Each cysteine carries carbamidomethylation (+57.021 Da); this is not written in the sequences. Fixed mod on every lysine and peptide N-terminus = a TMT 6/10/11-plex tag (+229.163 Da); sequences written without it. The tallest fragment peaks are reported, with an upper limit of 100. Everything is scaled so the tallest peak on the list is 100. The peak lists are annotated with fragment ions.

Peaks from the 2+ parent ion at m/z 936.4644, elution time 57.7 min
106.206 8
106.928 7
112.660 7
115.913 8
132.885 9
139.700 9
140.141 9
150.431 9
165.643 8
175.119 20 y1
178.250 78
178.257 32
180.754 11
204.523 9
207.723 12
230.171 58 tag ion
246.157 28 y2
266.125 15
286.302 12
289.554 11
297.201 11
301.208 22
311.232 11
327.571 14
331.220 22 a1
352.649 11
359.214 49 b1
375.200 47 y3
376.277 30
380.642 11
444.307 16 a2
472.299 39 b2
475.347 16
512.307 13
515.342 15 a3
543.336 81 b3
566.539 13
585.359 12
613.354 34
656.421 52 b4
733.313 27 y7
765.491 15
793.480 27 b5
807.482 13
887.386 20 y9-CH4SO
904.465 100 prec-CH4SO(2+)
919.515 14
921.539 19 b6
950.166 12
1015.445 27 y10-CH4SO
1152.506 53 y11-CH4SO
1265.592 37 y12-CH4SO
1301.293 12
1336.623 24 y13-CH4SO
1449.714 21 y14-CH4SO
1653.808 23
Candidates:
1) EIAIHQAM[+15.9949]GEGDEAR (prob. 99%)
Chemical formula: C74[13C]4H127N22[15N]O28S | Matched intensity: 59% | Bonds covered: 10 of 14 | Protein match: Zinc finger SWIM domain protein (Dhaf_2005, B8FRC7) | Protein positions: 358-372 | Species: Desulfitobacterium hafniense | Observed mass: 1870.914 Da

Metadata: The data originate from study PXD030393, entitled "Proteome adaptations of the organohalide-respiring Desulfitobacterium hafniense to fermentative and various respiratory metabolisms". Organism of origin: Desulfitobacterium hafniense DCB-2. Recorded for this sample: strain: DCB-2; material: cells; extract: OFF-Gel peptide fraction; fraction: 01. Enzyme used for proteolysis: trypsin. Spectra from Orbitrap Fusion Lumos, fragmentation method HCD.